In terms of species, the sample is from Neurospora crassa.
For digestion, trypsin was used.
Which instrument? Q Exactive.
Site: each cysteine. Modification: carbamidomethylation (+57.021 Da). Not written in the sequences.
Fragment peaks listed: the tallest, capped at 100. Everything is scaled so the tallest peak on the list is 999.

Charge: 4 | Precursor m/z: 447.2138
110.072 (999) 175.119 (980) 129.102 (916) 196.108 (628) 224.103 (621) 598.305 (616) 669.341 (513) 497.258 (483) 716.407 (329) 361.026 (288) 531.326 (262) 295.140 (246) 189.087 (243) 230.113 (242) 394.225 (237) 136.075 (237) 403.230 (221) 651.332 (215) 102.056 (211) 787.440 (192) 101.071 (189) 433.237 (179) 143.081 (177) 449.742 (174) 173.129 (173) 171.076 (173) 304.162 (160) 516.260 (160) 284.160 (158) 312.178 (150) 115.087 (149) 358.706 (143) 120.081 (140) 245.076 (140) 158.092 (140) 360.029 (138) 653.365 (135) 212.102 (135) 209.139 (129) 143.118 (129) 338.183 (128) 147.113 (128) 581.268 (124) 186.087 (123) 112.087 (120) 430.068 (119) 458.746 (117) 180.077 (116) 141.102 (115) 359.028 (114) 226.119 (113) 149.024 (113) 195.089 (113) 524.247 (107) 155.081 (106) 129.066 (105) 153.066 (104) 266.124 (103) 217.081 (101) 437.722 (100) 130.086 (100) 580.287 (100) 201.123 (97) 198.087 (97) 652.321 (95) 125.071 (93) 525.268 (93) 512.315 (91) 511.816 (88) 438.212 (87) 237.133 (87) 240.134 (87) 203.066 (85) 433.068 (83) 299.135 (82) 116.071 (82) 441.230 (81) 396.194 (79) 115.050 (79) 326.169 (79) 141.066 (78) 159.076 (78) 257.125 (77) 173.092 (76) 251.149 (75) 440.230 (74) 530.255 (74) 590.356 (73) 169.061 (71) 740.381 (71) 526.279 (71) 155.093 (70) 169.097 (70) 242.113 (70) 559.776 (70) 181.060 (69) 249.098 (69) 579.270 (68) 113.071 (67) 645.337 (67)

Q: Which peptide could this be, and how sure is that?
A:
  SLHGESGSDEAGQKVER	99%

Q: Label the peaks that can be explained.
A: {"immonium Q": 101.071, "immonium E": 102.056, "immonium H": 110.072, "immonium R-NH3": 112.087, "y_1-NH3": 158.092, "a_2": 173.129, "y_1": 175.119, "b_2": 201.123, "int(AGQ)": 257.125, "y_2": 304.162, "b_3": 338.183, "y_6(2+)": 358.706, "y_7(2+)": 394.225, "y_3": 403.230, "y_8-H2O(2+)": 449.742, "y_8(2+)": 458.746, "y_9(2+)": 516.260, "b_5": 524.247, "y_4": 531.326, "y_10(2+)": 559.776, "y_6": 716.407, "y_7": 787.440}

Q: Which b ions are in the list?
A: b2, b3 and b5.

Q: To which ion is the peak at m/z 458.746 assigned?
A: What appears at m/z 458.746 is y_8(2+), namely the last 8 residues (EAGQKVER), charge 2+.

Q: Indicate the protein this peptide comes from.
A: Small ribosomal subunit protein eS1 (rps1, Q871N9), residues 230 to 246.